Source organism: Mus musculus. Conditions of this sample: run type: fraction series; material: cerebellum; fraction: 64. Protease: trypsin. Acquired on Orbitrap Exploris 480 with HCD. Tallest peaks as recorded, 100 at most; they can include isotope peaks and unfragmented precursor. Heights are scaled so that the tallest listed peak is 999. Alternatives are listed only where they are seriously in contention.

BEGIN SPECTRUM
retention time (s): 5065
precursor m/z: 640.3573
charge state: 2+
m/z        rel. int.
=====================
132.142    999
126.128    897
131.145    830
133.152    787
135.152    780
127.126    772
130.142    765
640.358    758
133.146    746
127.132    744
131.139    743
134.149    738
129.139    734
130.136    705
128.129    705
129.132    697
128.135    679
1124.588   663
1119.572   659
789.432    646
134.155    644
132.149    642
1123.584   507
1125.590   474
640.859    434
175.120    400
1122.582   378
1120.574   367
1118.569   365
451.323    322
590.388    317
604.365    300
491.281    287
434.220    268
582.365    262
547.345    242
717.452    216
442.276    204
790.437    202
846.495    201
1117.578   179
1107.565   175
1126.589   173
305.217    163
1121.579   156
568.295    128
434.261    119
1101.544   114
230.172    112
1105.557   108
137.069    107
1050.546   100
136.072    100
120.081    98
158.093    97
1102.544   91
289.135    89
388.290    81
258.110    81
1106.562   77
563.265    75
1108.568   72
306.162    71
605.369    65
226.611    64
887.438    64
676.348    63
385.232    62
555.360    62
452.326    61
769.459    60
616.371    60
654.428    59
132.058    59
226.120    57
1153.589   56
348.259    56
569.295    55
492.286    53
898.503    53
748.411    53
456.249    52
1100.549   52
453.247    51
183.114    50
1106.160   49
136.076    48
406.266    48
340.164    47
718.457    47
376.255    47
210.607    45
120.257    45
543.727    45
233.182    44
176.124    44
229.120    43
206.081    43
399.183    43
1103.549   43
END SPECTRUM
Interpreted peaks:
- y_1 +R, 175.120
- y_2 +M, 306.162
- y_3 +Q, 434.220
- y_4 +E, 563.265
- y_5 +I, 676.348
- y_6 +L, 789.432
- b_1 +(tmtpro)-A, 376.255
- b_2 +D, 491.281
- b_3 +L, 604.365
- b_4 +I, 717.452
- b_5 +E, 846.495
- y_1-NH3, 158.093
- y_2-NH3, 289.135
- y_7-NH3, 887.438
- a_1, 348.259
- p^2+, 640.358
- whole tag, 305.217
- reporter ion, 126.128
- reporter ion, 127.126
- reporter ion, 127.132
- reporter ion, 128.129
- reporter ion, 128.135
- reporter ion, 129.132
- reporter ion, 129.139
- reporter ion, 130.136
- reporter ion, 130.142
- reporter ion, 131.139
- reporter ion, 131.145
- reporter ion, 132.142
- reporter ion, 132.149
- reporter ion, 133.146
- reporter ion, 133.152
- reporter ion, 134.149
- reporter ion, 134.155
- reporter ion, 135.152
- y_1 isotope, 176.124
- b_2 isotope, 492.286
- b_3 isotope, 605.369
- p^2+ isotope, 640.859
- b_4 isotope, 718.457
- y_6 isotope, 790.437
Call: (tmtpro)-ADLIEQMR
Reliability: 0.99
Runners-up: none found
Mods: a TMTpro tag on the N-terminus
Elemental formula: C48[13C]7H95N13[15N]2O17S
Precursor error: +5.8 ppm
Matched intensity: 69%
Bonds covered: 7 of 7